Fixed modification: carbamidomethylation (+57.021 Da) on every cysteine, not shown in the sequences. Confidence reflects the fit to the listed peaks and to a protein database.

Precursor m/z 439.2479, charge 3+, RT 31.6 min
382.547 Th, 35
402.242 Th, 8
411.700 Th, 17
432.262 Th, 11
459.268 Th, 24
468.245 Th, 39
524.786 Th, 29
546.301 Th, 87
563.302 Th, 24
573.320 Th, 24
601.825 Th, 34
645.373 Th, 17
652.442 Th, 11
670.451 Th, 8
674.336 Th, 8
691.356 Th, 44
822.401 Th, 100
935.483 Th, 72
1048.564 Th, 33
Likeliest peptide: IGPLLMQMEKR
Reliability: 99%
Other possibilities: none found
Modified residues: none; Calculated mass: 1314.7152 Da; Precursor mass error: +5.1 ppm; Explained intensity: 75%; Cleavages seen: 8 of 10; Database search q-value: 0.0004; Neutral mass: 1314.722 Da; Order taken from the database: E9-R11
Matched peaks:
- y9^3, 382.55
- y6^2, 411.70
- y3, 432.26
- y7^2, 468.25
- y8^2, 524.79
- y4, 563.30
- y9^2, 573.32
- y10^2, 601.83
- y5-NH3, 674.34
- y5, 691.36
- y6, 822.40
- y7, 935.48
- y8, 1048.56

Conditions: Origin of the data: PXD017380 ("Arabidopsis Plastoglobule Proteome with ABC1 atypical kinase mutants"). Sample species: Arabidopsis thaliana. Conditions of this sample: strain: Col-0; time: 2.5 weeks growth; medium: soil, 16 hour photoperiod. Protein cleavage by trypsin. Analysis was carried out on Q Exactive.